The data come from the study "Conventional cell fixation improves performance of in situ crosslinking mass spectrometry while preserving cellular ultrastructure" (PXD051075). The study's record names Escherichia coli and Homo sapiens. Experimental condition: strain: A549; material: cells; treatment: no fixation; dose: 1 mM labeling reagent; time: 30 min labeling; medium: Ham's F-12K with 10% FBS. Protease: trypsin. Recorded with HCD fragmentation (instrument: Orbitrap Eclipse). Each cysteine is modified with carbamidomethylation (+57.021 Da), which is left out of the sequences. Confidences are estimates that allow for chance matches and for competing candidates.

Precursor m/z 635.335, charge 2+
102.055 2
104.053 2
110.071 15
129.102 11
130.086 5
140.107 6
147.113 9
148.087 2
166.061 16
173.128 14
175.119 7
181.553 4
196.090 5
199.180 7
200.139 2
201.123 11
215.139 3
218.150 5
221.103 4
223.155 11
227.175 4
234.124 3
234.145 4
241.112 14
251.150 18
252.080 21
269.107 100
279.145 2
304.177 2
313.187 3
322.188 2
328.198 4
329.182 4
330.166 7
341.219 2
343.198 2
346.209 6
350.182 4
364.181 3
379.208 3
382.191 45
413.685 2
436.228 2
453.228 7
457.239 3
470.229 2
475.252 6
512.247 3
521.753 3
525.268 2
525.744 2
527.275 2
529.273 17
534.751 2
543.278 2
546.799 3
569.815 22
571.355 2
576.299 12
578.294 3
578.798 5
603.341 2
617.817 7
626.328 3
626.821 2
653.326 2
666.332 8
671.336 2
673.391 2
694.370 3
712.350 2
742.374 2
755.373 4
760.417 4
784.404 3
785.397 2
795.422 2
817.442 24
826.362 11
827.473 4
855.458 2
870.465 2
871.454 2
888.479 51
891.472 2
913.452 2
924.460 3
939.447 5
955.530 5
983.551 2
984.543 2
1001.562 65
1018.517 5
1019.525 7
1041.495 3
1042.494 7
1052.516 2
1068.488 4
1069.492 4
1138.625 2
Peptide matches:
#1 MHLAGK(prop)TEQAK (fairly high, 90%)
Modifications: propionylation on K6 | Chemical formula: C54H92N16O17S | Calculated monoisotopic mass: 1268.6547 Da | Intensity explained: 66% | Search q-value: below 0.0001 | Source protein: 28 kDa heat- and acid-stable phosphoprotein (PDAP1, Q13442) | Position in protein: 127-137 | Organism: Homo sapiens | Measured neutral mass: 1268.655 Da
Assigned peaks: 102.06 -> E immonium | 104.05 -> M immonium | 110.07 -> H immonium | 129.10 -> y1-H2O | 130.09 -> y1-NH3 | 147.11 -> y1 | 200.14 -> y2-H2O | 201.12 -> y2-NH3 | 218.15 -> y2 | 223.16 -> int HL-CO | 241.11 -> a2 | 251.15 -> int HL | 269.11 -> b2 | 313.19 -> int AGK(prop) | 322.19 -> int HLA | 328.20 -> y3-H2O | 329.18 -> y3-NH3 | 343.20 -> int GK(prop)T | 346.21 -> y3 | 364.18 -> b3-H2O | 379.21 -> int HLAG | 382.19 -> b3 | 436.23 -> y8-NH3 2+ | 453.23 -> b4 | 457.24 -> y4-H2O | 475.25 -> y4 | 543.28 -> int K(prop)TEQ | 569.82 -> y10 2+ | 576.30 -> y5 | 626.33 -> parent-H2O 2+ | 626.82 -> parent-NH3 2+ | 694.37 -> b6 | 760.42 -> y6 | 795.42 -> b7 | 817.44 -> y7 | 870.47 -> y8-H2O | 871.45 -> y8-NH3 | 888.48 -> y8 | 924.46 -> b8 | 983.55 -> y9-H2O | 984.54 -> y9-NH3 | 1001.56 -> y9 | 1052.52 -> b9 | 1138.63 -> y10